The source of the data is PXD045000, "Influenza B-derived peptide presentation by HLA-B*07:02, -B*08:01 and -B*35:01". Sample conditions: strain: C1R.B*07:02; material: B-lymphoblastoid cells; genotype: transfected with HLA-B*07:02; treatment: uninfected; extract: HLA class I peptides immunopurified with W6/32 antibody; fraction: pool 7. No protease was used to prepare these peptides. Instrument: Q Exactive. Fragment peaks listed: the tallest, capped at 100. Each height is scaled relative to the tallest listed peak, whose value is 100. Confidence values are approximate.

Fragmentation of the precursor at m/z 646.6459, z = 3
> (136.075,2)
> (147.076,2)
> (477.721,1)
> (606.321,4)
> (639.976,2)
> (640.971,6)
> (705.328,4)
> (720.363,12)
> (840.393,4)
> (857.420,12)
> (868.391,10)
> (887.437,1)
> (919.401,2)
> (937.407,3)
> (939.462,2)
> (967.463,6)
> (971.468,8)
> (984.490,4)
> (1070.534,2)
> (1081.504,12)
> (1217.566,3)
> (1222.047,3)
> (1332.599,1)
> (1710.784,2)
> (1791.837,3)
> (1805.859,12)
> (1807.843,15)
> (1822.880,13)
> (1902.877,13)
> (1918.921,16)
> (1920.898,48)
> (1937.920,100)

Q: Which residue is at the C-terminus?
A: Glutamine, Q.

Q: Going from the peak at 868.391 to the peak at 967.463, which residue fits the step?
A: The spacing of 99.072 matches valine (V), whose residue mass is 99.068.

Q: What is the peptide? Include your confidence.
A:
1) DNGRVYYVNHNTRTTQ (secure, 99%)

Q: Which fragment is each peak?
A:
- 136.075: immonium Y
- 147.076: y1
- 477.721: y8-17^2
- 606.321: y5
- 640.971: precursor-17^3
- 705.328: b6
- 720.363: y6
- 840.393: y7-17
- 857.420: y7
- 868.391: b7
- 887.437: b15-18^2
- 939.462: a8
- 967.463: b8
- 971.468: y8
- 1070.534: y9
- 1081.504: b9
- 1332.599: b11
- 1791.837: b15
- 1805.859: y15-17
- 1822.880: y15
- 1937.920: precursor